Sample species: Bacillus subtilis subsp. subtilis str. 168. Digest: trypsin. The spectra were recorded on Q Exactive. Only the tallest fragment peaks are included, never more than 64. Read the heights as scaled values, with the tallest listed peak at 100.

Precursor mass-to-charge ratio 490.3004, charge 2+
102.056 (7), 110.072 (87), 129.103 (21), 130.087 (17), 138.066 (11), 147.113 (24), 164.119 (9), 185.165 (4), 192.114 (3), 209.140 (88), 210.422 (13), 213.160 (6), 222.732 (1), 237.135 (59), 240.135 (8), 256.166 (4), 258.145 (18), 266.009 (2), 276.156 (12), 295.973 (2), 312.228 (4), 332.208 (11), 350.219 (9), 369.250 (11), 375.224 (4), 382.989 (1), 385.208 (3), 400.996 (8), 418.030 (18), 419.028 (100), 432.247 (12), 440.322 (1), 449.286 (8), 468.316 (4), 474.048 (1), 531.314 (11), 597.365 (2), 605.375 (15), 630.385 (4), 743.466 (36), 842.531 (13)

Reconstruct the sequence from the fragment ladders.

The 2+ precursor at m/z 490.3004 corresponds to a neutral mass of 978.586 Da.

y series | from C-terminus | start H2O + H+ (19.018):
y1 147.113: +128.095 = K
y2 276.156: +129.043 = E
y3 375.224: +99.068 = V
y4 432.247: +57.023 = G
y5 531.314: +99.067 = V
y6 630.385: +99.071 = V
y7 743.466: +113.081 = L/I
y8 842.531: +99.065 = V
Beyond the last y ion, up to the whole peptide (MH+): 137.06 = H

Series: b; read from: N-terminus; start: a proton (1.007):
b2 237.135: +236.128 = possibly H + V
b3 350.219: +113.084 = L/I
b4 449.286: +99.067 = V
b? 605.375: +156.089 = possibly R, or G + V
End of the b ladder to MH+ - H2O: 356.21 = a gap that this step does not resolve

The matching peptide is HVLVVGVEK; 978.586 Da is its calculated mass. The ladders do not distinguish L from I.

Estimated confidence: 0.99
Peak annotations:
y1	147.113
y2	276.156
y3	375.224
y4	432.247
y5	531.314
y6	630.385
y7	743.466
y8	842.531
b2	237.135
b3	350.219
b4	449.286
b6	605.375
y1-18	129.103
y1-17	130.087
y2-18	258.145
b3-18	332.208
a2	209.140
int VL-28	185.165
int VL	213.160
int VVG	256.166
int VLV	312.228
int LVVG	369.250
int VGVE	385.208
immonium E	102.056
immonium H	110.072